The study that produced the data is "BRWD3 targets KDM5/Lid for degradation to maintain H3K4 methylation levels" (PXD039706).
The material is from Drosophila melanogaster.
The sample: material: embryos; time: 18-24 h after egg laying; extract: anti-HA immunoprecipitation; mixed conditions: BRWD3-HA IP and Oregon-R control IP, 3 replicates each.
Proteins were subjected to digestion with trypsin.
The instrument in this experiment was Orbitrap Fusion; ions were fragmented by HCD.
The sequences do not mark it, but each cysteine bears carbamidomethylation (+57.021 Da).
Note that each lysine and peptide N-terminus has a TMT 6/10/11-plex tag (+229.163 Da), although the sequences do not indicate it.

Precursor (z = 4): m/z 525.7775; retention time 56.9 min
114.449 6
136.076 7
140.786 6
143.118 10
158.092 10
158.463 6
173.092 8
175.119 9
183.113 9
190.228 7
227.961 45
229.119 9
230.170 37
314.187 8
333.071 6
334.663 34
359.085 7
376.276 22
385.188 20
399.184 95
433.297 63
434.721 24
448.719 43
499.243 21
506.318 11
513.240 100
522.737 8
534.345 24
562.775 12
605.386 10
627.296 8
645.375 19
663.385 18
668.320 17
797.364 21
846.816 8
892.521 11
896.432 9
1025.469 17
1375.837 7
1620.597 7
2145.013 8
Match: EHGDEVEVELAETGK
Match probability: 99%
Mods: only the fixed ones
Bonds covered: 10 of 14
Measured neutral mass: 2099.081 Da
Stretches of unproven order: E1-D4, L10-A11
Peak labels: 376.276 is y1 | 433.297 is y2 | 534.345 is y3 | 663.385 is y4 | 668.320 is b4 | 334.663 is b4^2 | 797.364 is b5 | 399.184 is b5^2 | 896.432 is b6 | 448.719 is b6^2 | 1025.469 is b7 | 513.240 is b7^2 | 562.775 is b8^2 | 627.296 is b9^2 | 645.375 is y4-H2O | 229.119 is internal EV | 230.170 is cleaved tag